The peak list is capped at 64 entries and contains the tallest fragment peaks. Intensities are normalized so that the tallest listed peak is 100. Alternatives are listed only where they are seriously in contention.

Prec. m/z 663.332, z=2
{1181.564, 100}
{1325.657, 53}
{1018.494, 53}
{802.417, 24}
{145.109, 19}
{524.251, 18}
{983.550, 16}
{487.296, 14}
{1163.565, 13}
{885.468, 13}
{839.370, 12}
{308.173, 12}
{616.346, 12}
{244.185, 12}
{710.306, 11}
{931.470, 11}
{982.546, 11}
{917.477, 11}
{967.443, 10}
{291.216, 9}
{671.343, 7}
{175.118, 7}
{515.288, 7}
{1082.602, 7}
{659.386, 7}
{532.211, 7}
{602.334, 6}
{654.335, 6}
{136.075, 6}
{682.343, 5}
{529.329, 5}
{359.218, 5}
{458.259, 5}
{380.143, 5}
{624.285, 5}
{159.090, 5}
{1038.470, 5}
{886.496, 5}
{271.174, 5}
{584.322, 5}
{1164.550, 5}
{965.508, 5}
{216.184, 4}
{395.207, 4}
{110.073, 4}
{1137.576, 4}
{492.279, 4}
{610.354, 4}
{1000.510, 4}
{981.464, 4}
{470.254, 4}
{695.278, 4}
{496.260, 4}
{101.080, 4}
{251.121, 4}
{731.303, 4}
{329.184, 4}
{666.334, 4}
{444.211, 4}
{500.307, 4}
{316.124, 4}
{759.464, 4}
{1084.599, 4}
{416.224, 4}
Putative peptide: [iTRAQ4plex]-YSEWEQALR 0.99
Mods: an iTRAQ 4-plex tag on the N-terminus; Formula: C57[13C]3H88N15[15N]O18; Monoisotopic mass: 1324.6534 Da; Matched intensity: 43%; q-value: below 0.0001; Protein: Heavy metal-binding domain-containing protein (DN052_15685, A0A2W1K0G3); Species: Acidithiobacillus ferrooxidans; Residues whose order the peaks leave open: none
Fragment matches: y1 (175.118); y4 (487.296); y5 (616.346); y6 (802.417); y7 (931.470); y8 (1018.494); b1 (308.173); b2 (395.207); b3 (524.251); b5 (839.370); b6 (967.443); b7 (1038.470); y2-NH3 (271.174); a3 (496.260); prec-H2O(2+) (654.335); prec (1325.657); imm Y (136.075); imm W (159.090); cleaved tag (145.109)

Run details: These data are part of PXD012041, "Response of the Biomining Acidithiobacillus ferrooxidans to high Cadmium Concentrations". The sample analysed here came from Acidithiobacillus ferrooxidans ATCC 53993. Conditions of this sample: strain: ATCC 53993; material: cells; itraq mix: control (114), adapted to 100 mM CdSO4 (115), 60 min shock in 75 mM CdSO4 (116). Digestion: trypsin. The data come from TripleTOF 5600.